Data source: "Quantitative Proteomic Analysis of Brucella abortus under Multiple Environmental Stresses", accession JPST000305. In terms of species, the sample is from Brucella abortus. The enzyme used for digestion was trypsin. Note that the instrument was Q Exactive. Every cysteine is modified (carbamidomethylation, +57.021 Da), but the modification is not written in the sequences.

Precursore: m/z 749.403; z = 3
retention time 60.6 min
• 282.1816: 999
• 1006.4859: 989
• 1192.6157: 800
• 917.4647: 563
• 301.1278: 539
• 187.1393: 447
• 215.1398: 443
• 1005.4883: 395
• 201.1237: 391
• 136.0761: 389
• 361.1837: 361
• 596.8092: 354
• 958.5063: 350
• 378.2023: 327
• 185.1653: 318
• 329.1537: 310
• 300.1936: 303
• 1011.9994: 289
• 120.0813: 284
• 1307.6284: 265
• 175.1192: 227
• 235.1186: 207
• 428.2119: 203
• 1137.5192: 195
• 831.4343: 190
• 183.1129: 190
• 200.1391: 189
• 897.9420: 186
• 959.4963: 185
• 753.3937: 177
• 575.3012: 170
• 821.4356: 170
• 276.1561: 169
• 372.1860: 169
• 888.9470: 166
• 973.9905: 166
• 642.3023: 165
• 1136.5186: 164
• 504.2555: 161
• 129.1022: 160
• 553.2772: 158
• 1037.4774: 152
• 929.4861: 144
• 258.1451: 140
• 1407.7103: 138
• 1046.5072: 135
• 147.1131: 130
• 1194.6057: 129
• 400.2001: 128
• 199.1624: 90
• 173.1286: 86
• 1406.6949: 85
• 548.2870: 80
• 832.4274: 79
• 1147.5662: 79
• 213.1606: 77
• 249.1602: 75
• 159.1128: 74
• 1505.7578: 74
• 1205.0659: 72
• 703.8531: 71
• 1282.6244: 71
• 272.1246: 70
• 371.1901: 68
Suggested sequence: LSVIGN[+0.9840]GVVVDPHHFVAEVEK (very high, 99%)
Chemical formula: C102H160N26O31 | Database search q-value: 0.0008 | Organism: Brucella abortus | Residues whose order the peaks leave open: L1-S2, G7-V8, F15-V16, A17-V19
Marked peaks: y1 at 147.1131, y2 at 276.1561, y5 at 575.3012, y7 at 821.4356, y8 at 958.5063, y9²⁺ at 548.2870, y10 at 1192.6157, y10²⁺ at 596.8092, y11 at 1307.6284, y12 at 1406.6949, y12²⁺ at 703.8531, y13 at 1505.7578, y13²⁺ at 753.3937, y15²⁺ at 831.4343, y16²⁺ at 888.9470, y17²⁺ at 917.4647, y18²⁺ at 973.9905, b2 at 201.1237, b3 at 300.1936, y1-H2O at 129.1022, y2-H2O at 258.1451, b2-H2O at 183.1129, b3-H2O at 282.1816, b14-H2O at 1407.7103, a2 at 173.1286, int VI-CO at 185.1653, int VI at 213.1606, int PH at 235.1186, int N[+0.9840]GV at 272.1246, int N[+0.9840]GVV at 371.1901, immonium F at 120.0813